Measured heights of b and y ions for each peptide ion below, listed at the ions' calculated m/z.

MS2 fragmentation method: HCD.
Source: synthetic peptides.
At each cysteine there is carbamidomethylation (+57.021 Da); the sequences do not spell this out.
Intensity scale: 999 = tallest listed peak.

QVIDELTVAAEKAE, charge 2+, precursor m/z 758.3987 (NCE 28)
  148.060 90 [y1]
  219.098 150 [y2]
  228.134 959 [b2]
  341.218 280 [b3]
  347.193 509 [y3]
  456.245 80 [b4]
  476.235 380 [y4]
  547.272 480 [y5]
  585.288 180 [b5]
  618.309 999 [y6]
  644.835 40 [y12++]
  684.872 60 [b13++]
  698.372 90 [b6]
  717.378 490 [y7]
  799.420 90 [b7]
  818.425 789 [y8]
  898.488 50 [b8]
  931.509 360 [y9]
  969.525 50 [b9]
  1040.562 40 [b10]
  1060.552 190 [y10]
  1169.605 30 [b11]
  1175.579 549 [y11]
  1288.663 709 [y12]
  1387.731 30 [y13]

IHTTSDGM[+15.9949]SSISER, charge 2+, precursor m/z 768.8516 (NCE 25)
  251.150 999 [b2]
  352.198 263 [b3]
  391.194 53 [y3]
  655.305 105 [b6]
  712.310 579 [y13++]
  882.399 158 [y8]
  997.425 105 [y9]
  1084.458 158 [y10]
  1185.505 315 [y11]
  1286.553 789 [y12]

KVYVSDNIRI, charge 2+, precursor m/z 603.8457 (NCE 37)
  228.171 80 [b2]
  288.203 40 [y2]
  391.234 40 [b3]
  401.287 30 [y3]
  490.302 20 [b4]
  515.330 280 [y4]
  630.357 60 [y5]
  717.389 420 [y6]
  816.457 330 [y7]
  979.521 999 [y8]
  1078.589 320 [y9]

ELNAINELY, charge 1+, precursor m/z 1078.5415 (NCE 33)
  182.081 40 [y1]
  243.134 130 [b2]
  295.165 90 [y2]
  357.177 959 [b3]
  428.214 999 [b4]
  538.251 10 [y4]
  541.298 180 [b5]
  655.341 70 [b6]
  784.384 180 [b7]
  897.468 20 [b8]

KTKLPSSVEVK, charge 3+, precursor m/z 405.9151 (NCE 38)
  147.113 999 [y1]
  230.150 590 [b2]
  246.181 885 [y2]
  358.245 91 [b3]
  373.208 114 [y7++]
  375.224 227 [y3]
  471.329 114 [b4]
  474.292 159 [y4]
  561.324 295 [y5]
  648.356 477 [y6]
  742.446 68 [b7]
  745.409 500 [y7]
  858.493 136 [y8]

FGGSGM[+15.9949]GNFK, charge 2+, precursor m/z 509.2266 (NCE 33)
  147.113 153 [y1]
  205.097 816 [b2]
  262.119 224 [b3]
  294.181 194 [y2]
  306.644 20 [y5++]
  335.155 41 [y6++]
  349.151 31 [b4]
  378.671 102 [y7++]
  407.182 31 [y8++]
  408.224 102 [y3]
  435.692 20 [y9++]
  465.246 387 [y4]
  610.229 20 [b7]
  612.281 122 [y5]
  669.302 357 [y6]
  724.272 41 [b8]
  756.334 204 [y7]
  813.356 459 [y8]
  870.377 999 [y9]

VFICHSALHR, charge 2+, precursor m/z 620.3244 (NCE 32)
  175.119 420 [y1]
  247.144 939 [b2]
  312.178 100 [y2]
  360.228 80 [b3]
  360.699 280 [y6++]
  425.262 90 [y3]
  440.714 539 [y7++]
  496.299 200 [y4]
  497.256 460 [y8++]
  570.790 549 [y9++]
  583.331 569 [y5]
  657.318 60 [b5]
  720.390 759 [y6]
  880.421 999 [y7]
  993.505 519 [y8]

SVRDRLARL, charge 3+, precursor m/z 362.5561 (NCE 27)
  132.102 50 [y1]
  187.108 150 [b2]
  307.672 400 [b5++]
  314.716 999 [y5++]
  343.209 749 [b3]
  359.240 549 [y3]
  364.214 100 [b6++]
  372.230 300 [y6++]
  399.733 100 [b7++]
  458.236 549 [b4]
  472.324 400 [y4]
  477.783 50 [b8++]